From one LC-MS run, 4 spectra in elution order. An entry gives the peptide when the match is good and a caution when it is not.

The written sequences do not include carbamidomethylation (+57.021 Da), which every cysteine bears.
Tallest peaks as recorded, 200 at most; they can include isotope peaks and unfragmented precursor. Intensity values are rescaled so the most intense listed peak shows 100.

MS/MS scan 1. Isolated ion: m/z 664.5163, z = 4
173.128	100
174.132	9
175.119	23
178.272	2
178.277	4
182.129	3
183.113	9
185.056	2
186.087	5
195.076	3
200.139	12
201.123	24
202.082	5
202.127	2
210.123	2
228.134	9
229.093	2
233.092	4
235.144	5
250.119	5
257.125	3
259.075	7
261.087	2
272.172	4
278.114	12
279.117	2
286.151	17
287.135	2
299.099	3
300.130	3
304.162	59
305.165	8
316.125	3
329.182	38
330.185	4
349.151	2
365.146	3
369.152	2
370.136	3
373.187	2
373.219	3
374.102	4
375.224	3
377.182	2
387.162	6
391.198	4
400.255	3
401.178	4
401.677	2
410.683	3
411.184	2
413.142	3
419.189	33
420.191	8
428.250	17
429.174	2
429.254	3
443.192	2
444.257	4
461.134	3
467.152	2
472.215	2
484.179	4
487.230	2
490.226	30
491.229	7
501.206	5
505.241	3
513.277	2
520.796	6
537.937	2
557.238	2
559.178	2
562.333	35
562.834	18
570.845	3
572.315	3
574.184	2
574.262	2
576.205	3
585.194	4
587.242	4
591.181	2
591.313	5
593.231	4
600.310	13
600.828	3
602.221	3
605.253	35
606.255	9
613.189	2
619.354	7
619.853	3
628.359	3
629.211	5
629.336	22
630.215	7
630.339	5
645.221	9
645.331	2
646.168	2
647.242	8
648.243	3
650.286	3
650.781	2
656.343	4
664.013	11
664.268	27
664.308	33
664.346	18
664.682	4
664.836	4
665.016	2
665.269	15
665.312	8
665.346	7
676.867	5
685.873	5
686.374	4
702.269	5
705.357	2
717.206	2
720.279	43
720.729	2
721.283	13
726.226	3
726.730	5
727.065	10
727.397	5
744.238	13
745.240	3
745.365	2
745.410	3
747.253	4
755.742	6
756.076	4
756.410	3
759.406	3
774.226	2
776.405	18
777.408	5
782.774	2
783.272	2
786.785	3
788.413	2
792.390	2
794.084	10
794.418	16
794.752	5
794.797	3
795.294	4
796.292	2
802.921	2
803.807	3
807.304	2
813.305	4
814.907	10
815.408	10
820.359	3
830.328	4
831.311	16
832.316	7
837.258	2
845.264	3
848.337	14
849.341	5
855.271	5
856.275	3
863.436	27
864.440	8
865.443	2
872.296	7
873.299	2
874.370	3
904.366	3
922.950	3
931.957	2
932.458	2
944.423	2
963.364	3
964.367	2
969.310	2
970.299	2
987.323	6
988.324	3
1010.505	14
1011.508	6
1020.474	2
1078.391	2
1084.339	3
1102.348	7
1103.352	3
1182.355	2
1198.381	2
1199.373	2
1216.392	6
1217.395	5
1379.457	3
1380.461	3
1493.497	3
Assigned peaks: 175.12 -> y1+ +R; 304.16 -> y2+ +E; 419.19 -> y3+ +D; 490.23 -> y4+ +A; 605.25 -> y5+ +D; 720.28 -> y6+ +D; 848.34 -> y7+ +Q; 987.32 -> y8+ +D(al); 1102.35 -> y9+ +D; 1216.39 -> y10+ +N; 1379.46 -> y11+ +Y; 1493.50 -> y12+ +N; 747.25 -> y12++; 782.77 -> y13++ +A; 201.12 -> b2+ +SI; 329.18 -> b3+ +Q; 428.25 -> b4+ +V; 591.31 -> b5+ +Y; 705.36 -> b6+ +N; 792.39 -> b7+ +S; 1020.47 -> b9+ +NN; 286.15 -> y2-H2O+; 287.14 -> y2-NH3+; 401.18 -> y3-H2O+; 472.22 -> y4-H2O+; 587.24 -> y5-H2O+; 702.27 -> y6-H2O+; 830.33 -> y7-H2O+; 831.31 -> y7-NH3+; 969.31 -> y8-H2O+; 970.30 -> y8-NH3+; 1084.34 -> y9-H2O+; 1198.38 -> y10-H2O+; 183.11 -> b2-H2O+; 173.13 -> a2+; 400.26 -> a4+; 186.09 -> internal NA; 200.14 -> internal QV-CO; 202.08 -> internal NS; 228.13 -> internal QV; 229.09 -> internal NN; 250.12 -> internal YN-CO; 257.13 -> internal NAA; 278.11 -> internal YN; 300.13 -> internal NNA; 316.13 -> internal NSN; 349.15 -> internal ANY; 365.15 -> internal YNS; 377.18 -> internal VYN; 387.16 -> internal SNNA; 391.20 -> internal QVY; 420.19 -> internal AANY; 505.24 -> internal QVYN; 174.13 -> a2+ M+1; 202.13 -> b2+ M+1; 279.12 -> internal YN M+1; 305.17 -> y2+ M+1; 330.19 -> b3+ M+1; 429.25 -> b4+ M+1; 491.23 -> y4+ M+1; 606.26 -> y5+ M+1; 721.28 -> y6+ M+1; 783.27 -> y13++ M+1; 832.32 -> y7-NH3+ M+1; 849.34 -> y7+ M+1; 988.32 -> y8+ M+1; 1103.35 -> y9+ M+1; 1217.40 -> y10+ M+1; 1380.46 -> y11+ M+1
Top hit: SIQVYNSNNAANYNDDQDDADER with an aluminium ion in place of three protons (+23.958 Da); the site is not settled
Estimated probability: 90%

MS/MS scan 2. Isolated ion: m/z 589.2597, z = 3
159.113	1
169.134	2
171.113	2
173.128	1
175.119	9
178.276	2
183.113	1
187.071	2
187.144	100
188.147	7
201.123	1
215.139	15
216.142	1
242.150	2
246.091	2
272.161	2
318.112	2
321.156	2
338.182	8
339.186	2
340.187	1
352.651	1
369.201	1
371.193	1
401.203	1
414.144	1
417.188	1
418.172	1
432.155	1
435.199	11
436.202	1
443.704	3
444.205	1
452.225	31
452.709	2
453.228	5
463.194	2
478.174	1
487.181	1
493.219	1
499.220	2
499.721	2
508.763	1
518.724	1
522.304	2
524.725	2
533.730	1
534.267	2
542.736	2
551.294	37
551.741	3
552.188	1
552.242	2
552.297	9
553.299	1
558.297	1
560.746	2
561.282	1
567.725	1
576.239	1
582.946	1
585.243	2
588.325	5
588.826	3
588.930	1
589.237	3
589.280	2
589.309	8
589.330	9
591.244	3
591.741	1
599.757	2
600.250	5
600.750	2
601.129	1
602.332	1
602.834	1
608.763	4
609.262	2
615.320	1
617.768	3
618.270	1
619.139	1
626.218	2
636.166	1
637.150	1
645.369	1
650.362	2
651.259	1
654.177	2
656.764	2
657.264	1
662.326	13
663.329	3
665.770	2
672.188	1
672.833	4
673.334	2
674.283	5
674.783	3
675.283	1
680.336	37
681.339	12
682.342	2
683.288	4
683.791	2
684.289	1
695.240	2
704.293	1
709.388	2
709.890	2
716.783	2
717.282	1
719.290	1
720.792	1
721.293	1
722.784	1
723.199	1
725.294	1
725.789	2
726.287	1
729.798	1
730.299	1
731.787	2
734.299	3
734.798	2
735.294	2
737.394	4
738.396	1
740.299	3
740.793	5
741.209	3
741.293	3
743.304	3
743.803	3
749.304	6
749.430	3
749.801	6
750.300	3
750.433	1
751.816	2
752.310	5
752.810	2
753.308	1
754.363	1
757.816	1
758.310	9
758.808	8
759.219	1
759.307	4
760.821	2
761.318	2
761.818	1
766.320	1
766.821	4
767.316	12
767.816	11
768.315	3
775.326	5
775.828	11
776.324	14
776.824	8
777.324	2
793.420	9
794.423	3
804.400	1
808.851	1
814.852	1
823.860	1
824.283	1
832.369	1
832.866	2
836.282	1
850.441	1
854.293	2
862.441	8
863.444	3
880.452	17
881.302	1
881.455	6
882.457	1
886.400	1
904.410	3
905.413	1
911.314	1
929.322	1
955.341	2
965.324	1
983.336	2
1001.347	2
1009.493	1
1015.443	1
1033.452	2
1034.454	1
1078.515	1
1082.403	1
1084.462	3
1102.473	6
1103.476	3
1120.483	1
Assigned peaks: 175.12 -> y1+ +R; 338.18 -> y2+ +Y; 452.23 -> y3+ +N; 551.29 -> y4+ +V; 680.34 -> y5+ +E; 793.42 -> y6+ +L; 880.45 -> y7+ +S; 1033.45 -> y8+ +E(al); 1120.48 -> y9+ +S; 560.75 -> y9++; 617.77 -> y10++ +N; 683.29 -> y11++ +M; 776.32 -> y13++ +GE; 832.87 -> y14++ +L; 215.14 -> b2+ +TL; 272.16 -> b3+ +G; 401.20 -> b4+ +E; 321.16 -> y2-NH3+; 435.20 -> y3-NH3+; 534.27 -> y4-NH3+; 662.33 -> y5-H2O+; 862.44 -> y7-H2O+; 1015.44 -> y8-H2O+; 1102.47 -> y9-H2O+; 551.74 -> y9-H2O++; 608.76 -> y10-H2O++; 674.28 -> y11-H2O++; 767.32 -> y13-H2O++; 823.86 -> y14-H2O++; 955.34 -> b9-H2O+; 187.14 -> a2+; 171.11 -> internal LG; 173.13 -> internal SL-CO; 183.11 -> internal SL-H2O; 187.07 -> internal GE; 201.12 -> internal SL; 246.09 -> internal MN; 318.11 -> internal GEM; 432.16 -> internal GEMN; 188.15 -> a2+ M+1; 216.14 -> b2+ M+1; 339.19 -> y2+ M+1; 436.20 -> y3-NH3+ M+1; 453.23 -> y3+ M+1; 552.24 -> y9-H2O++ M+1; 609.26 -> y10-H2O++ M+1; 618.27 -> y10++ M+1; 663.33 -> y5-H2O+ M+1; 674.78 -> y11-H2O++ M+1; 675.28 -> y11-H2O++ M+2; 681.34 -> y5+ M+1; 682.34 -> y5+ M+2; 683.79 -> y11++ M+1; 684.29 -> y11++ M+2; 767.82 -> y13-H2O++ M+1; 768.32 -> y13-H2O++ M+2; 776.82 -> y13++ M+1; 777.32 -> y13++ M+2; 794.42 -> y6+ M+1; 863.44 -> y7-H2O+ M+1; 881.46 -> y7+ M+1; 882.46 -> y7+ M+2; 1034.45 -> y8+ M+1; 1103.48 -> y9-H2O+ M+1
Top hit: TLGEMNSESLEVNYR + an aluminium ion in place of three protons (+23.958 Da) (site open)
Estimated probability: 90%

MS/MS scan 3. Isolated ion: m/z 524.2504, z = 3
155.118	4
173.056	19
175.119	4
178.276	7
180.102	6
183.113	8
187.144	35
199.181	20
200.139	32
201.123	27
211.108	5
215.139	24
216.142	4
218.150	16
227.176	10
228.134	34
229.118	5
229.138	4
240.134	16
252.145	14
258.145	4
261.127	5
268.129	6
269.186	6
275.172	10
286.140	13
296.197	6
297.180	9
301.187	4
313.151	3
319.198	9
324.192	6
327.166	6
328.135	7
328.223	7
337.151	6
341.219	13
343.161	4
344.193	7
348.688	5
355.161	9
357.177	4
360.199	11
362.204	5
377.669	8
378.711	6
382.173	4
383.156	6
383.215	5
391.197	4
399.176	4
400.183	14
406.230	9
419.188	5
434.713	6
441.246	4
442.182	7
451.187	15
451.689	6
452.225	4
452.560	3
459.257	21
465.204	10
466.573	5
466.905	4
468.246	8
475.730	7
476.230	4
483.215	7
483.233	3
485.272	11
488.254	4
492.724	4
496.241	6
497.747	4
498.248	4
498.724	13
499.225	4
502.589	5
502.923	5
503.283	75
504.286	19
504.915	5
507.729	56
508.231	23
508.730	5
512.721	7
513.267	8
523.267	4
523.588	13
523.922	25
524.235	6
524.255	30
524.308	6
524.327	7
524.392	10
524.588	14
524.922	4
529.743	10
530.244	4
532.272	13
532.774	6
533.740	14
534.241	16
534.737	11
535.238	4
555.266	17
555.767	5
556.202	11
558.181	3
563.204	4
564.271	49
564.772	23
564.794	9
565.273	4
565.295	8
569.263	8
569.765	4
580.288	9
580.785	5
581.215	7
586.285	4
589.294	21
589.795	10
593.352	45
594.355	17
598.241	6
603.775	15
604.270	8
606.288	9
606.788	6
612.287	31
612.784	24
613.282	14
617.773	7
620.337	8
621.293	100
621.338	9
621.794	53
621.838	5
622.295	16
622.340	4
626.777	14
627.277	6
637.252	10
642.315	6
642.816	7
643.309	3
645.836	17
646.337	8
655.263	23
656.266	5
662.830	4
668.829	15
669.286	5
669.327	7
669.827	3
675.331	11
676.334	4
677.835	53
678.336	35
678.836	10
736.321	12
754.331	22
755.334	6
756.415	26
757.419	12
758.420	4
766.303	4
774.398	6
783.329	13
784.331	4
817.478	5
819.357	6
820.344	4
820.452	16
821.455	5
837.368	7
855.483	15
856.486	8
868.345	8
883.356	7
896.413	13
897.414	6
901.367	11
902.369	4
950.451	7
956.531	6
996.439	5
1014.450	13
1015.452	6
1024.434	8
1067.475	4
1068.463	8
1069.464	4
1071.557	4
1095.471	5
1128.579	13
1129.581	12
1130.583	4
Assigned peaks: none
Top hit: unknown

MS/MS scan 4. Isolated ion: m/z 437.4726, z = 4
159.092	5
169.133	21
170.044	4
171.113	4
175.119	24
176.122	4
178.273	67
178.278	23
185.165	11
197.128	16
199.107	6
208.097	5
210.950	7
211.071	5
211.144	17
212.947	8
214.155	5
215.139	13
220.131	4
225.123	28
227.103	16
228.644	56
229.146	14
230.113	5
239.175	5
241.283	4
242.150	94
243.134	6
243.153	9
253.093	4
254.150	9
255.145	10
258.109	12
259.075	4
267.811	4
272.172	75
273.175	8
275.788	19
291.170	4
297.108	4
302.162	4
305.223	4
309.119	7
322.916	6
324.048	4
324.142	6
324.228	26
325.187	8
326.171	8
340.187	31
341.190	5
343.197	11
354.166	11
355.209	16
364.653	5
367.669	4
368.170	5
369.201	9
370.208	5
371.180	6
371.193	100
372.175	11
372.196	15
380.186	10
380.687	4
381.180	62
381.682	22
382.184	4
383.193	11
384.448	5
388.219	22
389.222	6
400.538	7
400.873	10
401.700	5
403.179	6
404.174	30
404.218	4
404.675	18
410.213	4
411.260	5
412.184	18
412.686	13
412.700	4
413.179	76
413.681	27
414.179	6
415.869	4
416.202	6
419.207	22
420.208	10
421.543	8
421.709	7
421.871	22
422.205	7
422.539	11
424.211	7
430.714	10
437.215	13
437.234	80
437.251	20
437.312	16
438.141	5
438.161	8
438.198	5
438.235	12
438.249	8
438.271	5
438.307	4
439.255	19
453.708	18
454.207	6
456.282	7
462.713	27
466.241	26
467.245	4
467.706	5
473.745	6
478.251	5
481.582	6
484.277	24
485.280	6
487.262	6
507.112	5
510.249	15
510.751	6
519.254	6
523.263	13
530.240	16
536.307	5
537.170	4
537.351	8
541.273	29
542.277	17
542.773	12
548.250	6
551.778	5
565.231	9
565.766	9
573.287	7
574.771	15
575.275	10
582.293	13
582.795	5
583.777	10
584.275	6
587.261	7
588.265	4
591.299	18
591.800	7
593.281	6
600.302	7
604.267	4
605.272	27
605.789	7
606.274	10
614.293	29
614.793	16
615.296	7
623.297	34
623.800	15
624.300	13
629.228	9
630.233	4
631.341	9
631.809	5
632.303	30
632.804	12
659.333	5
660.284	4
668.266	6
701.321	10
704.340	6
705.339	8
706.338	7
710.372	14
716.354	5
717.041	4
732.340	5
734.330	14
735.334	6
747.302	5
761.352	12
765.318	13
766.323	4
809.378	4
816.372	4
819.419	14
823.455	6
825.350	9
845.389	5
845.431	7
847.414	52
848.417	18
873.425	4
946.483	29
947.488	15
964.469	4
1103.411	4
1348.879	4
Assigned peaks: none
Top hit: not identified

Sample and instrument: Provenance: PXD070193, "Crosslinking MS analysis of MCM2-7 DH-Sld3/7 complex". Organism(s): Saccharomyces cerevisiae. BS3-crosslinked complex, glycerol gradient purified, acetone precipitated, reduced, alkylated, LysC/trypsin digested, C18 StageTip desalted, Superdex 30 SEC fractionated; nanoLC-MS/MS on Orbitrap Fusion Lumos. Experimental condition: run type: fraction series; material: purified MCM2-7 double hexamer-Sld3/Sld7 protein complex; treatment: BS3 crosslinking; dose: 5 mM BS3; extract: tryptic peptides, size exclusion enriched crosslinked peptides; fraction: SEC fraction 10. Protease for the digest: trypsin. Source instrument: Orbitrap Fusion Lumos.